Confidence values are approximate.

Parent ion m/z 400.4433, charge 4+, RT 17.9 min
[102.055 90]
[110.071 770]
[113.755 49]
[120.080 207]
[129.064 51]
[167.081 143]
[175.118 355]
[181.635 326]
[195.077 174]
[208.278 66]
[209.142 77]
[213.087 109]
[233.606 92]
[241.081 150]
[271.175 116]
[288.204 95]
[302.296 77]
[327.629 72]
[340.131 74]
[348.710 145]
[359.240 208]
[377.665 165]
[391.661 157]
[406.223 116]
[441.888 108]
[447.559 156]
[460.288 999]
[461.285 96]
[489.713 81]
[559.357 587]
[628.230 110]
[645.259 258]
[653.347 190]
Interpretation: EESRGNDDHVTAIR
Posterior probability: 99%
Molecular formula: C63H103N23O26
Calculated mass: 1597.7445 Da
Error: -0.2 ppm
Intensity explained: 59%
Bonds covered: 8 of 13
Neutral mass: 1597.744 Da
Residues the ladder does not order: S3-D7
Matched peaks: 102.055 a(1), 110.071 imm. H, 175.118 y(1), 241.081 b(2)-H2O, 271.175 y(2)-NH3, 288.204 y(2), 348.710 y(6)++, 359.240 y(3), 406.223 y(7)++, 447.559 y(12)+++, 460.288 y(4), 559.357 y(5)

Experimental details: In terms of species, the sample is from Arabidopsis thaliana. The proteins underwent trypsin digestion. Instrument: Orbitrap Fusion; fragmentation: HCD.